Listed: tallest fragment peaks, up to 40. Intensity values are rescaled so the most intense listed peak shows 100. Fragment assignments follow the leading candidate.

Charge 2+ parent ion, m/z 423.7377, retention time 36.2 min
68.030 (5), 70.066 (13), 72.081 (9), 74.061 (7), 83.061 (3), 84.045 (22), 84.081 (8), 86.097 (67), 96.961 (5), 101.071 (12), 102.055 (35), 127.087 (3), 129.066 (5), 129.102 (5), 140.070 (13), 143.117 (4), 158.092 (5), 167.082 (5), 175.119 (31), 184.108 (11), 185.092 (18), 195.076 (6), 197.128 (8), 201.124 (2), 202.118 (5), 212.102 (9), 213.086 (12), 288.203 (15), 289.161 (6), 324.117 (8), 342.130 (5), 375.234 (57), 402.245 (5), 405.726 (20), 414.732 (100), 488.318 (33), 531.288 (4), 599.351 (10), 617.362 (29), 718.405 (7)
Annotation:
Imm-T	74.061
Imm-E-H2O	84.045
Imm-L/I	86.097
a1	101.071
Imm-E	102.055
y1-NH3	158.092
y1	175.119
internal LS	201.124
a2	202.118
b2-H2O	212.102
b2-NH3	213.086
y2	288.203
b3-NH3	342.130
y3	375.234
precursor-H2O^2	414.732
y4	488.318
y5-H2O	599.351
y5	617.362
y6	718.405
Rank 1: QTELSLR (0.99)
Share of listed intensity explained: 74%; From protein: Keratin, type I cuticular Ha1 (KRT31, Q15323); Location: 146-152; Termini: one end was not made by the enzyme; Residues whose order the peaks leave open: none

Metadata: Source organism: Homo sapiens. The digest was prepared with trypsin. Data were collected with HCD fragmentation on Q Exactive.